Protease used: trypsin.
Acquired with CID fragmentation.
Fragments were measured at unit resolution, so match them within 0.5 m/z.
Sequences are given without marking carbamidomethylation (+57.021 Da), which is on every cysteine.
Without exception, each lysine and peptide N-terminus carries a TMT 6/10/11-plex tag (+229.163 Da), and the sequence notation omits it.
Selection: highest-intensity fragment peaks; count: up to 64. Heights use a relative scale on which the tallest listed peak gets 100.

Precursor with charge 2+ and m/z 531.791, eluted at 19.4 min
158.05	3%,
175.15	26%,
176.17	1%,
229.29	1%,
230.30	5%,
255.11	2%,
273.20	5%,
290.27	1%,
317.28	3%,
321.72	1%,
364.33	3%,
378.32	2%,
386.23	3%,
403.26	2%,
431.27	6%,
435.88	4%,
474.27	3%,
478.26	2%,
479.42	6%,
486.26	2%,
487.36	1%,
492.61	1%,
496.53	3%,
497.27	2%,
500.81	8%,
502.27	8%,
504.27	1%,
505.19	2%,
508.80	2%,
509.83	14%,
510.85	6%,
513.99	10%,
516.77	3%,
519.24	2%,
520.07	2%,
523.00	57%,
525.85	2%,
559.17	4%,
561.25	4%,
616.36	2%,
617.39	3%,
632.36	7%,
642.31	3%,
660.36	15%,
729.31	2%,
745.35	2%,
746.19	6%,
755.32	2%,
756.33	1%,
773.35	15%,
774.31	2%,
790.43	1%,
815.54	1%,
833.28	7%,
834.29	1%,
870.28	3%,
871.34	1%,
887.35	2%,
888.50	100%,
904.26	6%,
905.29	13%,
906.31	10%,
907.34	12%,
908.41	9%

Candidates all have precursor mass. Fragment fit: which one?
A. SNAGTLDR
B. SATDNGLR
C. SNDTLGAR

SNAGTLDR, option A. b and y ions matched in the spectrum: 14 for A, 5 for B and 6 for C.

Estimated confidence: almost certain, 99%
Interpreted peaks: 175.15 -> y1; 561.25 -> y5; 317.28 -> b1; 431.27 -> b2; 502.27 -> b3; 559.17 -> b4; 660.36 -> b5; 773.35 -> b6; 888.50 -> b7; 158.05 -> y1-NH3; 273.20 -> y2-NH3; 386.23 -> y3-NH3; 486.26 -> y4-H2O; 729.31 -> y7-NH3; 642.31 -> b5-H2O; 474.27 -> a3; 523.00 -> p-H2O^2; 774.31 -> b6+i